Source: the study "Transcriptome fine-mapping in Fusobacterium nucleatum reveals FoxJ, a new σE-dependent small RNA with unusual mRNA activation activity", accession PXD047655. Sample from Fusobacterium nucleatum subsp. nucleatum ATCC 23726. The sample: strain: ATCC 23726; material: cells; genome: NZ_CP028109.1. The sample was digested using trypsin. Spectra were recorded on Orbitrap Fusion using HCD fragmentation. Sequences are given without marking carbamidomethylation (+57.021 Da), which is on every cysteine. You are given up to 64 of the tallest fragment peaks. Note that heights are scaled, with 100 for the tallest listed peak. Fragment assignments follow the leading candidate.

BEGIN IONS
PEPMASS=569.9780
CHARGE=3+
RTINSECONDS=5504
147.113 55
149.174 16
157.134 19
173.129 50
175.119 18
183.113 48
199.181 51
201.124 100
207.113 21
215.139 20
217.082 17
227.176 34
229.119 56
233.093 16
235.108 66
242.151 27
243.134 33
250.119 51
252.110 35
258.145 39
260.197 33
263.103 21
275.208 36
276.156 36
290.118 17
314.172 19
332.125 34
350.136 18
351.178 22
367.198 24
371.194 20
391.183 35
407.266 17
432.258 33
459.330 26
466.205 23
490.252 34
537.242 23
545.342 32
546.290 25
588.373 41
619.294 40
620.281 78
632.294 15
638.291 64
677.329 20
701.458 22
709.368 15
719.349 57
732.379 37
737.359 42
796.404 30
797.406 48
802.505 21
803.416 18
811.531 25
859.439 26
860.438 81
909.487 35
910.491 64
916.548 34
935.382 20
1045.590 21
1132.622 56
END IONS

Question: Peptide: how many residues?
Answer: A total of 15 residues.

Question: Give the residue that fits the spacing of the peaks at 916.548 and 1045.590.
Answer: Here the gap is 129.042, a match for glutamate (E) with its residue mass of 129.043.

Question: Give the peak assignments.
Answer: 147.113 [y1], 275.208 [y2], 459.330 [y4], 588.373 [y5], 701.458 [y6], 802.505 [y7], 916.548 [y8], 1045.590 [y9], 1132.622 [y10], 229.119 [b2], 201.124 [a2], 314.172 [internal IEA], 332.125 [internal DFS-H2O], 350.136 [internal DFS]

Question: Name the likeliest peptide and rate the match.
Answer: LDFSLSENTIEAIKK
Certainty: confident
Probably co-isolated: IPEEYMGDVMGDLNK, 3+, precursor 570.93. Ions: 546.290 [y5], 632.294 [b5], 677.329 [y6], 935.382 [b8]